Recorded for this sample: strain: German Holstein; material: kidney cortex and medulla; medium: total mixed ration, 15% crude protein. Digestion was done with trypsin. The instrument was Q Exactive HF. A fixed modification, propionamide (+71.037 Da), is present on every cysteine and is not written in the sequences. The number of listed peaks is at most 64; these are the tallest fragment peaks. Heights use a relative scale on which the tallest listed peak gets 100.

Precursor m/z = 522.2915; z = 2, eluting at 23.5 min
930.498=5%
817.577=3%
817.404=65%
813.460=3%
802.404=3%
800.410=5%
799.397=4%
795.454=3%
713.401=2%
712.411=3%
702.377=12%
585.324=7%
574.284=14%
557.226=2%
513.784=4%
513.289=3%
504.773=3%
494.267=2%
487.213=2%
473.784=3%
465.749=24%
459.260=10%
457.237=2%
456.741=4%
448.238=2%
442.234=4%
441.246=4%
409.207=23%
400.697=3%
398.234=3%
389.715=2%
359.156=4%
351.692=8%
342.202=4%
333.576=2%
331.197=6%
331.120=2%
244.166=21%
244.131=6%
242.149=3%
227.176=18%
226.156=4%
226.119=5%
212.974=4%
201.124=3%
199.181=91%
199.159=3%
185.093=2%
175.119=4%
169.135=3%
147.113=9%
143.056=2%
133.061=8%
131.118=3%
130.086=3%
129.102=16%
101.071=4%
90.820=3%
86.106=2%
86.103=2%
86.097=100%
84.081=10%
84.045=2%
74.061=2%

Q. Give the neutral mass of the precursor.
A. The calculation (m/z − 1.00728) × 2 returns 1042.568 Da.

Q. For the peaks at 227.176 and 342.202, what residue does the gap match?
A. Between the peaks lies a gap of 115.026, matching aspartate (D), for which the residue mass is 115.027.

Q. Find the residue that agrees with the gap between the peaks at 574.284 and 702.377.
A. They sit 128.093 apart, and that matches lysine (K) (residue mass 128.095).

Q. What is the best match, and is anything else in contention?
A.
- LIDKDQSPK	very strong, 99%

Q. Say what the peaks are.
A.
- y1, 147.113
- y2, 244.166
- y3, 331.197
- y4, 459.260
- y5, 574.284
- y6, 702.377
- y6++, 351.692
- y7, 817.404
- y7++, 409.207
- y8, 930.498
- y8++, 465.749
- b2, 227.176
- b3, 342.202
- b5, 585.324
- b7, 800.410
- y1-H2O, 129.102
- y1-NH3, 130.086
- y2-H2O, 226.156
- y4-H2O, 441.246
- y4-NH3, 442.234
- y7-H2O, 799.397
- y7-NH3++, 400.697
- y8-H2O++, 456.741
- y8-NH3++, 457.237
- a2, 199.181
- precursor-H2O++, 513.289
- SP internal, 185.093
- DK internal, 244.131
- DKD internal, 359.156
- DKDQ internal, 487.213
- Imm-Q-NH3, 84.045
- Imm-K-NH3, 84.081
- Imm-L/I, 86.097
- Imm-Q, 101.071